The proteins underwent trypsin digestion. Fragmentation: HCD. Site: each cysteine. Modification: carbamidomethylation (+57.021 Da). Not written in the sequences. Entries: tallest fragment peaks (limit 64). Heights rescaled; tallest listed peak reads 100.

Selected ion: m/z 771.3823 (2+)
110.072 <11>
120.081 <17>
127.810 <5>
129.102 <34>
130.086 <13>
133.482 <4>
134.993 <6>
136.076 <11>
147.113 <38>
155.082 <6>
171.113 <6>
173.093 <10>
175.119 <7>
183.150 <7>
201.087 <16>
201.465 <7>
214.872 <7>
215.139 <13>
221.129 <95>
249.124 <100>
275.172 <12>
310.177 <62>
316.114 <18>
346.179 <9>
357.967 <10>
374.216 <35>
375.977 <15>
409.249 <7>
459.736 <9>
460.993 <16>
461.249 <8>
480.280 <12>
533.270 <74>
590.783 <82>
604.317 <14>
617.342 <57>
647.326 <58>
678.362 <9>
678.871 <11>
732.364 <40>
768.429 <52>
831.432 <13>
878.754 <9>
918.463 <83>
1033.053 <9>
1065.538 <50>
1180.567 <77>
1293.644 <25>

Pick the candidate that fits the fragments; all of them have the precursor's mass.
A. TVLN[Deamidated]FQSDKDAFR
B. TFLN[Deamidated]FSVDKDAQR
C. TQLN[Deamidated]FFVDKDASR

B = TFLN[Deamidated]FSVDKDAQR.

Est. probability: 99%
Peak annotations:
F immonium: 120.081
y1: 175.119
a2: 221.129
b2: 249.124
y3: 374.216
y8^2: 459.736
y9^2: 533.270
y10^2: 590.783
y5: 617.342
y11^2: 647.326
y6: 732.364
y7: 831.432
y8: 918.463
y9: 1065.538
y10: 1180.567
y11: 1293.644